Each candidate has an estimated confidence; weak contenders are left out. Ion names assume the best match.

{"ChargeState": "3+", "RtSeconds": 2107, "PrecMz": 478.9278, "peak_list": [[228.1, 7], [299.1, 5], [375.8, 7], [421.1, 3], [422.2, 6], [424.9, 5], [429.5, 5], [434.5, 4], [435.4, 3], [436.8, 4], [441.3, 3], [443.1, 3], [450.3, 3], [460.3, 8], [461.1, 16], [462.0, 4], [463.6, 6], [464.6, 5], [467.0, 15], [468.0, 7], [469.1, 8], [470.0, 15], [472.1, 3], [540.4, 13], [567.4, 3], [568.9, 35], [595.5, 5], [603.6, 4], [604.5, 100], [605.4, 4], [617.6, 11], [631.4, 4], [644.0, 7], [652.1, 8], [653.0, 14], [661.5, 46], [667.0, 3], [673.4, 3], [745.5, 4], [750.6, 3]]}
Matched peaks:
375.8: y6 2+
540.4: y9 2+ +ETV
568.9: y10 2+ +G
604.5: y11 2+ +A
661.5: y12 2+ +N
228.1: b2 +IN
299.1: b3 +A
Best match: INAGETVFNSVKR (confident)
PTMs: none | Elemental formula: C62H103N19O20 | Theoretical neutral mass: 1433.7627 Da | Cleavages seen: 5 of 12 | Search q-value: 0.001 | Precursor neutral mass: 1433.762 Da | Residues whose order the peaks leave open: E5-V7, F8-R13

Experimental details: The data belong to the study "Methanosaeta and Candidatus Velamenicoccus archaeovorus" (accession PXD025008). Conditions of this sample: run type: fraction series; organism: Methanosaeta and Candidatus Velamenicoccus archaeovorus (enrichment culture); material: cells; medium: methanogenic medium with limonene as carbon source; extract: 10 000 S pellet (10kS cells); fraction: gel slice 01. The protein sample was treated with trypsin for digestion. Tandem mass spectra were obtained on LTQ Orbitrap Velos by means of CID fragmentation. MS2 resolution: low (0.5 m/z tolerance).